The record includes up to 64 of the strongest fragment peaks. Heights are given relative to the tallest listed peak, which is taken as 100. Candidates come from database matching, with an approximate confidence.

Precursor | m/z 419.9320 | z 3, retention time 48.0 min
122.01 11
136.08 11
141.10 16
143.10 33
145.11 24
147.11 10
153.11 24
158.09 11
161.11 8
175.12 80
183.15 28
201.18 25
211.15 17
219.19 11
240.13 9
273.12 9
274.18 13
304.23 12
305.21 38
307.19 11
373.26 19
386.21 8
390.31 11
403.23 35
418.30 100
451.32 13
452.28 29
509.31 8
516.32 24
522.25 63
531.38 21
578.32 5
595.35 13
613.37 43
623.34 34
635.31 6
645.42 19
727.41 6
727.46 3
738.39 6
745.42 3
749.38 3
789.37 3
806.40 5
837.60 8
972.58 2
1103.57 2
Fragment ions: 175.12 (y1+) | 403.23 (y3+) | 516.32 (y4+) | 613.37 (y5+) | 307.19 (y5++) | 727.41 (y6+) | 418.30 (b1+) | 531.38 (b2+) | 645.42 (b3+) | 158.09 (y1-NH3+) | 273.12 (y2-NH3+) | 386.21 (y3-NH3+) | 595.35 (y5-H2O+) | 390.31 (a1+) | 183.15 (internal-PL-CO) | 211.15 (internal-PL)
Candidate peptides: {"[iTRAQ8plex]-ILNPLLDR": "99%"}
Calculated mass: 1256.7759 Da
Precursor error: -1.4 ppm
Observed mass: 1256.774 Da

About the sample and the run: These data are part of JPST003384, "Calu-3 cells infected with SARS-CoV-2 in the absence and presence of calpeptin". Taxon: Homo sapiens. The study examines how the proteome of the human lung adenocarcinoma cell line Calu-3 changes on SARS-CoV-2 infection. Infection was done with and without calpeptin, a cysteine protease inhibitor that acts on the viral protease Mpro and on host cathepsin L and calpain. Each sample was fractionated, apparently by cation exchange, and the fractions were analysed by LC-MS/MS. Recorded for this sample: strain: Calu-3; material: cells. Peptides were produced with trypsin as the protease. Mass spectrometer: TripleTOF 5600.